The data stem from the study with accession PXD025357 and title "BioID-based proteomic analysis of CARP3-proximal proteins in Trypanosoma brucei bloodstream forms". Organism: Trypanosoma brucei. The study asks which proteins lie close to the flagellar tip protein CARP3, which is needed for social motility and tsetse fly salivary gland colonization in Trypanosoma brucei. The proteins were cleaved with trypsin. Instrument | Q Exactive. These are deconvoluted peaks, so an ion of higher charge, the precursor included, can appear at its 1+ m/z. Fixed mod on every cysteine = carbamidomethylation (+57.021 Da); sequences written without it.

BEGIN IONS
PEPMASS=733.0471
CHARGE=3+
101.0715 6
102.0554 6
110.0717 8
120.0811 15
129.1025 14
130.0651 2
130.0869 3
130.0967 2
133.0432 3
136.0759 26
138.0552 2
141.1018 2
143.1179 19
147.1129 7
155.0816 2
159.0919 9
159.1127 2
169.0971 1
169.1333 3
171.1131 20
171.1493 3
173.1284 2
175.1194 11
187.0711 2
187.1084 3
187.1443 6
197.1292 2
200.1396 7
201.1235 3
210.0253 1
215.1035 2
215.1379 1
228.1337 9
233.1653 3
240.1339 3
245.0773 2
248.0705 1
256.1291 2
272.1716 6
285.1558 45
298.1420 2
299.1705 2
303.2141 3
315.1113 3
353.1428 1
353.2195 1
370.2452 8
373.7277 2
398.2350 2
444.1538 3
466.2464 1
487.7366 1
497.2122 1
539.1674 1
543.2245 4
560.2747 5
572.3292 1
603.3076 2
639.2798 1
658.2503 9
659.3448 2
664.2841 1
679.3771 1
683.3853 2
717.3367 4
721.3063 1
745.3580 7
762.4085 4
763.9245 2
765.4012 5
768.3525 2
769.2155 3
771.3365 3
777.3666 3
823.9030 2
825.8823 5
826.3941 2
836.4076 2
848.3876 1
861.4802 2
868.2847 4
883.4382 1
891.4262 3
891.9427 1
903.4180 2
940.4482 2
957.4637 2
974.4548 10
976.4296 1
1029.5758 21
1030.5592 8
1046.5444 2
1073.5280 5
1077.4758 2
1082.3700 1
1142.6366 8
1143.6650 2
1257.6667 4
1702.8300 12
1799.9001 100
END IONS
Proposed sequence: GINLPGCEVDLPAVSEKDRK
Conf.: 99%
Mods: only the fixed ones; Chemical formula: C93H157N27O32S; Theoretical neutral mass: 2196.1209 Da; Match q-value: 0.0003; Measured neutral mass: 2196.119 Da
Ions assigned: 102.0554: E immonium, 129.1025: y1-H2O, 130.0869: y1-NH3, 133.0432: C(cam) immonium, 141.1018: int. PA-CO, 143.1179: a2, 147.1129: y1, 155.0816: int. PG, 159.1127: int. VS-CO, 169.0971: int. PA, 171.1131: b2, 187.1084: int. VS, 200.1396: int. IN-CO, 215.1035: int. VD, 228.1337: int. IN, 285.1558: b3, 303.2141: y2, 315.1113: int. PGC, 370.2452: a4, 398.2350: b4, 444.1538: int. PGCE, 543.2245: int. PGCEV, 658.2503: int. PGCEVD, 762.4085: y6, 861.4802: y7, 891.9427: y16-NH3++, 940.4482: b9, 1029.5758: y9, 1142.6366: y10, 1257.6667: y11, 1702.8300: y15, 1799.9001: y16